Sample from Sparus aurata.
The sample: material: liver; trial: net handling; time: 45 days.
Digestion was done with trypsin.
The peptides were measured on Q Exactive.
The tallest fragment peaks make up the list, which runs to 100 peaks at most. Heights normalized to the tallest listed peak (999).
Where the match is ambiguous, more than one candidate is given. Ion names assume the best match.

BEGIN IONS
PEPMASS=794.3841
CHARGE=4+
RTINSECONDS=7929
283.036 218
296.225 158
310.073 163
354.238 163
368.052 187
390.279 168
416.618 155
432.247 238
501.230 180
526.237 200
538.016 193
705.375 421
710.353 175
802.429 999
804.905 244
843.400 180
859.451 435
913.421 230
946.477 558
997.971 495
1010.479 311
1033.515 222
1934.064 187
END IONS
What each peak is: 432.247 -> y_4+ | 705.375 -> y_7+ | 802.429 -> y_8+ | 859.451 -> y_9+ | 946.477 -> y_10+ | 1033.515 -> y_11+ | 997.971 -> b_19++
Best candidate: VANYC(+57.02)SGHLLEHILSGGADFSSGPSSVEGVK, 0.60